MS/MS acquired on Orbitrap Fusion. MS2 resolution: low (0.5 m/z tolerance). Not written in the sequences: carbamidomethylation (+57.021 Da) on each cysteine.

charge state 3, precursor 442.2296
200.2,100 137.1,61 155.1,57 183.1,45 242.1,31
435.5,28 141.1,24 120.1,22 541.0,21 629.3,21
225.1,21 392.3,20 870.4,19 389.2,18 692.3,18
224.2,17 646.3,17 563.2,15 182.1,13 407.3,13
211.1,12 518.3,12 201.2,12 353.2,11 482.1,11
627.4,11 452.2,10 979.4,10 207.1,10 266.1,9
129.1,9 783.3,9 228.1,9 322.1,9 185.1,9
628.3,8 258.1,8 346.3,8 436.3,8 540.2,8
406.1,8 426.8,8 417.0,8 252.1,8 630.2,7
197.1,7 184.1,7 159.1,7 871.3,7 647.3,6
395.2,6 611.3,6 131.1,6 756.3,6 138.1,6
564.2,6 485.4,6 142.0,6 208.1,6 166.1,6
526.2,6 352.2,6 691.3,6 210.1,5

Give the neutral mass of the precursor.
Taking the proton mass 1.00728 off the m/z and then multiplying by 3 gives 1323.667 Da.

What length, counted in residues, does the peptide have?
11 amino acid residues.

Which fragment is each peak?
155.1 = y1 +K(+8), 242.1 = y2 +S, 389.2 = y3 +F, 518.3 = y4 +E, 646.3 = y5 +Q, 783.3 = y6 +H, 392.3 = y6 2+, 870.4 = y7 +S, 485.4 = y8 2+ +V, 228.1 = b2 +NI, 137.1 = y1-H2O, 224.2 = y2-H2O, 225.1 = y2-NH3, 629.3 = y5-NH3, 426.8 = y7-H2O 2+, 540.2 = y9-H2O 2+, 210.1 = b2-H2O, 211.1 = b2-NH3, 395.2 = b7-H2O 2+, 200.2 = a2, 120.1 = imm F, 630.2 = y5-NH3 isotope, 647.3 = y5 isotope, 871.3 = y7 isotope

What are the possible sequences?
NIQVSHQEFSK(+8) - 0.99

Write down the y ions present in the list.
y1, y2, y3, y4, y5, y6, y7 and y8.

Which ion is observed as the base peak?
The peak at m/z 200.2 comes from a2, that is, the first 2 residues (NI), charge 1+, minus CO.

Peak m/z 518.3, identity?
mz=518.3; ion=y4; description=the last 4 residues (EFSK), charge 1+